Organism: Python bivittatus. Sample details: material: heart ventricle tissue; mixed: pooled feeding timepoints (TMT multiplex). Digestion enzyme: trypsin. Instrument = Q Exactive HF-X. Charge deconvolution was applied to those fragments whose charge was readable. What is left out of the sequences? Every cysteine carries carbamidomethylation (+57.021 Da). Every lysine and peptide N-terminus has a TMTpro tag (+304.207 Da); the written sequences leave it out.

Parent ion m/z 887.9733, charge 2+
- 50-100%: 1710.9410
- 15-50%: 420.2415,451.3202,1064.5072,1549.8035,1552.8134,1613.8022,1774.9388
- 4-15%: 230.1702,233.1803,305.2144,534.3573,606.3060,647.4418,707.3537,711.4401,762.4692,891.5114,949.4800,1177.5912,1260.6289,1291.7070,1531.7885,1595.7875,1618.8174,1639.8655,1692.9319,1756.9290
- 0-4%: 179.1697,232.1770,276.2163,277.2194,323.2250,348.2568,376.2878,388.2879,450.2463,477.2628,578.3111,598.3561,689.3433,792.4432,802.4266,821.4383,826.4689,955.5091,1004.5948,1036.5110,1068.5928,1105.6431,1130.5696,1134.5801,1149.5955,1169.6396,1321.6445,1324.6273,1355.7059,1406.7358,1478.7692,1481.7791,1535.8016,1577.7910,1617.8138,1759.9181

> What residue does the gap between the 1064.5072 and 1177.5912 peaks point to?
The distance between the peaks is 113.0840, which fits the residue mass of leucine or isoleucine (L/I), 113.0841.

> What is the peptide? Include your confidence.
DGETLEDLM(ox)K (0.99)

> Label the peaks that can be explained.
1774.9388: parent, 1064.5072: b7, 420.2415: b1, 451.3202: y1, 647.4418: y3-CH4SO, 1177.5912: b8, 949.4800: b6, 534.3573: y2-CH4SO, 606.3060: b3, 707.3537: b4, 305.2144: cleaved tag, 711.4401: y3, 1291.7070: y9-CH4SO, 762.4692: y4-CH4SO, 891.5114: y5-CH4SO, 1260.6289: b9-CH4SO, 1105.6431: y7-CH4SO, 598.3561: y2, 826.4689: y4, 1355.7059: y9, 1324.6273: b9, 955.5091: y5, 1004.5948: y6-CH4SO, 578.3111: a3, 1149.5955: a8, 477.2628: b2, 802.4266: b5-H2O, 1169.6396: y7, 689.3433: b4-H2O, 1036.5110: a7, 1068.5928: y6

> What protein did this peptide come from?
Plastin-3 (PLS3, A0A9F2PLN9), residues 255 to 264.

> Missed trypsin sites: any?
Zero missed sites.

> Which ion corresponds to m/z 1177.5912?
The peak at m/z 1177.5912 is b8: the first 8 residues (DGETLEDL), charge 1+.